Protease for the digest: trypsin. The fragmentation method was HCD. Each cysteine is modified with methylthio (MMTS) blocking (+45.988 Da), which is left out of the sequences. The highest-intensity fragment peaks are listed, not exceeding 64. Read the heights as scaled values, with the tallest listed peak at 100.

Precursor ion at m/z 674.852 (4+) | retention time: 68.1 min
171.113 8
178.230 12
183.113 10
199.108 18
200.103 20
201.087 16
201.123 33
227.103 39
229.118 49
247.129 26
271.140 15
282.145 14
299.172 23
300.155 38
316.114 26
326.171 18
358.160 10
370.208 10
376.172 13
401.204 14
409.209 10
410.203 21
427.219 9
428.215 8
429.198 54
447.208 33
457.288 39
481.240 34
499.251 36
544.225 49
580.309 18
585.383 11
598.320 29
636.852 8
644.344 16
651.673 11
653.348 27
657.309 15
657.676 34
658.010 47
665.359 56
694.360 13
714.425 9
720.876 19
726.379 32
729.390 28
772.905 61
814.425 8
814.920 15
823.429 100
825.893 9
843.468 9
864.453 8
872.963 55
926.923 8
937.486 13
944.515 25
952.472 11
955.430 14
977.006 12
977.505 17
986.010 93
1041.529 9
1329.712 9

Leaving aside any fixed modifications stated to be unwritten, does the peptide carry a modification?
No, none to report.

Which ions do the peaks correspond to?
457.288 y4, 585.383 y5, 714.425 y6, 843.468 y7, 944.515 y8, 636.852 y11^2+, 1329.712 y12, 665.359 y12^2+, 729.390 y13^2+, 772.905 y14^2+, 872.963 y16^2+, 937.486 y17^2+, 986.010 y18^2+, 657.676 y18^3+, 229.118 b2, 300.155 b3, 428.215 b4, 499.251 b5, 598.320 b6, 726.379 b7, 823.429 b8, 952.472 b9, 720.876 y13-NH3^2+, 814.425 y15-H2O^2+, 814.920 y15-NH3^2+, 864.453 y16-NH3^2+, 977.006 y18-H2O^2+, 977.505 y18-NH3^2+, 1041.529 y19-NH3^2+, 282.145 b3-H2O, 410.203 b4-H2O, 481.240 b5-H2O, 580.309 b6-H2O, 201.123 a2, 171.113 int(VA), 199.108 int(PE-CO), 200.103 int(AQ), 227.103 int(PE), 271.140 int(AQA), 299.172 int(VAQ), 326.171 int(PEV), 370.208 int(VAQA), 427.219 int(PEVT), 658.010 y18^3+ isotope

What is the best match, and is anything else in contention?
EVAQAVQPEVTSQGTNITEEKPGRK
Posterior probability: 99%

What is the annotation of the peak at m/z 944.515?
m/z: 944.515 | Ion: y8 | Description: the last 8 residues (TEEKPGRK), charge 1+

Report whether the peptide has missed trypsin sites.
The chain stayed uncut after R24, which makes 1.